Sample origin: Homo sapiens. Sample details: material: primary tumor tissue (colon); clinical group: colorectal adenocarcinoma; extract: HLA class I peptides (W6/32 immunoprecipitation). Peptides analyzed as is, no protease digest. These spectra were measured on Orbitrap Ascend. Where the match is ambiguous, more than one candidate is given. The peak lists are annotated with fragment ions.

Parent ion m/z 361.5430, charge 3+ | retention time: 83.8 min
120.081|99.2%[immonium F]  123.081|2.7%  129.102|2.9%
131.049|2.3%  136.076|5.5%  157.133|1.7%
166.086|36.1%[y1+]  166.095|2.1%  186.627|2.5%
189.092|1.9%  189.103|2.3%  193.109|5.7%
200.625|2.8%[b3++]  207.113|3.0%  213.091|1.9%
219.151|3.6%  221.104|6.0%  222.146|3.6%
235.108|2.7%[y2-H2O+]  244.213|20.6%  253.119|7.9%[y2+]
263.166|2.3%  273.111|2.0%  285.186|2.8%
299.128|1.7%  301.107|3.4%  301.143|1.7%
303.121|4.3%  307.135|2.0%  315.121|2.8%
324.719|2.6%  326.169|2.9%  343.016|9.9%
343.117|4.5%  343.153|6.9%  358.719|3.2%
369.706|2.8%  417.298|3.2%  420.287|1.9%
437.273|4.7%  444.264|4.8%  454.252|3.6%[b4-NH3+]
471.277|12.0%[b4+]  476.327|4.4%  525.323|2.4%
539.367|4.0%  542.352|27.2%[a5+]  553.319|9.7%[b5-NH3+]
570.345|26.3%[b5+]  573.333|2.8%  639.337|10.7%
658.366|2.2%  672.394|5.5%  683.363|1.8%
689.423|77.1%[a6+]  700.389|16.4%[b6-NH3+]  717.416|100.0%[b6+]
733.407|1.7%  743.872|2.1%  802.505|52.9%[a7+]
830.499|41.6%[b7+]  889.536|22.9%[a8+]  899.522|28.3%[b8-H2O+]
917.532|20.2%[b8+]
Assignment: RRSAVFLSF (confidence 0.99)
Elemental formula: C50H79N15O12 | Error: +3.6 ppm | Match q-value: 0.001 | Taxon: Homo sapiens | Neutral mass: 1081.607 Da